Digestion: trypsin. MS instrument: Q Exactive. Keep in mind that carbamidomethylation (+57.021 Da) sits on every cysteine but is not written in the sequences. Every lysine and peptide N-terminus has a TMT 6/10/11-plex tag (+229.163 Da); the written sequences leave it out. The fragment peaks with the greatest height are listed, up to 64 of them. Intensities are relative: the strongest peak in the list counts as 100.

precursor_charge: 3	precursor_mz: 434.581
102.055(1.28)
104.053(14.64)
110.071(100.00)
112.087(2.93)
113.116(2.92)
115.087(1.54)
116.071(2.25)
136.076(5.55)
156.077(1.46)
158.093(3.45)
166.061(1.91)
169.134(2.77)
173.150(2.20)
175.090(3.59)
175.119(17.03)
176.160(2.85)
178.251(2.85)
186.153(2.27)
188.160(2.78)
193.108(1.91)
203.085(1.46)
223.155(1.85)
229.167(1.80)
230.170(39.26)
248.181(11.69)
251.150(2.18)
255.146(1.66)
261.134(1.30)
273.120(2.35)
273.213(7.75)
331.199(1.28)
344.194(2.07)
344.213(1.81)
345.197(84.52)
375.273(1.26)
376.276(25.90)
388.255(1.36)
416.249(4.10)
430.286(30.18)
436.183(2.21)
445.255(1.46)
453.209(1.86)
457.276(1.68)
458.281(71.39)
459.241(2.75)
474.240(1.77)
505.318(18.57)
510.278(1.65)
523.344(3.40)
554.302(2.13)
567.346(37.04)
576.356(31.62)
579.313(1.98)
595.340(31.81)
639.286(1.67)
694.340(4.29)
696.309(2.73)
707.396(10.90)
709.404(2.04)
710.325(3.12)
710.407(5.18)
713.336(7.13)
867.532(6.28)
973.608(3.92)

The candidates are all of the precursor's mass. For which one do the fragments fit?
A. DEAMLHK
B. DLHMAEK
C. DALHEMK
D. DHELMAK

Answer: B

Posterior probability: 99%
Annotation: imm E (102.055) | imm M (104.053) | imm H (110.071) | int(MA-CO) (175.090) | int(MA) (203.085) | int(LH-CO) (223.155) | cleaved tag (230.170) | int(LH) (251.150) | b1 (345.197) | y1 (376.276) | a2 (430.286) | b2 (458.281) | y2 (505.318) | a3 (567.346) | y3 (576.356) | b3 (595.340) | y4 (707.396)